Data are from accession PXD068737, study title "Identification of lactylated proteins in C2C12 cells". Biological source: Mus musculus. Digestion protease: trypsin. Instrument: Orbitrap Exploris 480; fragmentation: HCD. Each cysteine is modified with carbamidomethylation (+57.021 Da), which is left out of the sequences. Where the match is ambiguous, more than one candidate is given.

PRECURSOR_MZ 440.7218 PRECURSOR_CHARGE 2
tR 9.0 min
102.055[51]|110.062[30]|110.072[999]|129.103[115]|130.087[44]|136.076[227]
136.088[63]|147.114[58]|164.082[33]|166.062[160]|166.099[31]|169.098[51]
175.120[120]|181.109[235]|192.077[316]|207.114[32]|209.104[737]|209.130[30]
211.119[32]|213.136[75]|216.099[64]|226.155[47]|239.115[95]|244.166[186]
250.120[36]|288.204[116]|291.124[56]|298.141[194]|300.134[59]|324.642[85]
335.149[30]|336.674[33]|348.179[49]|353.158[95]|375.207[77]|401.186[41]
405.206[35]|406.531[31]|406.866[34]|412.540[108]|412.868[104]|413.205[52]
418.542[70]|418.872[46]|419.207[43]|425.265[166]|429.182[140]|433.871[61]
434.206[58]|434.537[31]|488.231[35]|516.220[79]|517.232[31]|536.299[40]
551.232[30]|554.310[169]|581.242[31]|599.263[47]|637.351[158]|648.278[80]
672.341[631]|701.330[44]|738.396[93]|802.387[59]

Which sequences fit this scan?
#1 AHPAEMPK: 0.98

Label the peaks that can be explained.
- imm H, 110.072
- b2, 209.104
- y6, 672.341
- a2, 181.109
- int. PAE, 298.141
- y2, 244.166
- int. PAEM, 429.182
- y1-H2O, 129.103
- y3, 375.207
- y1, 147.114
- int. PA, 169.098
- imm E, 102.055
- y2-H2O, 226.155
- y1-NH3, 130.087
- y7++, 405.206
- b5-H2O, 488.231
- y6++, 336.674
Probable co-eluting peptide: HTNYTM[+15.9949]EHIR, 3+, precursor 439.87. Ions: y1 175.120, b2 239.115, y2 288.204, b3 353.158, y3 425.265, b4 516.220, y4 554.310, y6 802.387